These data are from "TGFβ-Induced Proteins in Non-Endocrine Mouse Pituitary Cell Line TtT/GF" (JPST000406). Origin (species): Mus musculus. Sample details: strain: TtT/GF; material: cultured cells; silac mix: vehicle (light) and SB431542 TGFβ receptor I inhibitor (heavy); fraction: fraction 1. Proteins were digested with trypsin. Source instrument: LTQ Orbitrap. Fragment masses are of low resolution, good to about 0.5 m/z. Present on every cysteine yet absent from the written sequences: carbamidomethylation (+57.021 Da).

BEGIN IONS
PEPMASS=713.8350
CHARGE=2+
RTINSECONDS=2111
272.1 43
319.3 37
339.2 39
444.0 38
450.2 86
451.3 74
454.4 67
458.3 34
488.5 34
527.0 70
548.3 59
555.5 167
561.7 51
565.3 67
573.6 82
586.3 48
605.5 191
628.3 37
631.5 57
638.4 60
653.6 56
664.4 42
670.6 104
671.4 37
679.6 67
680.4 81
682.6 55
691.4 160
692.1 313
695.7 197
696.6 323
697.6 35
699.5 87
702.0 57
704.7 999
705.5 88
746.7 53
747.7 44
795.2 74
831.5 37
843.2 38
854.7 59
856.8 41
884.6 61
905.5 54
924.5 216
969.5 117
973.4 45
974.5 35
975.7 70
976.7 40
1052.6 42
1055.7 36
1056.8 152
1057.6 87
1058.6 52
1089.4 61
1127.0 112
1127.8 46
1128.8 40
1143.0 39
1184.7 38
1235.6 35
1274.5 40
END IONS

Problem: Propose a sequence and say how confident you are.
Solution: LGEASDSELADADK(+6) (confidence 99%)

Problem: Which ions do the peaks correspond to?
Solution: 339.2 = y3 | 454.4 = y4 | 458.3 = b5 | 555.5 = b6-H2O | 573.6 = b6 | 638.4 = y6 | 704.7 = prec-H2O++ | 854.7 = y8 | 884.6 = b9-H2O | 969.5 = y9 | 1056.8 = y10 | 1057.6 = y10 isotope

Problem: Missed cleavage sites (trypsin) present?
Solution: No.

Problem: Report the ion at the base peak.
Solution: It is prec-H2O++ at m/z 704.7: the whole peptide after loss of water.

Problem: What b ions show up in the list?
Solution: b5 and b6.

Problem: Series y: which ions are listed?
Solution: y3, y4, y6, y8, y9 and y10.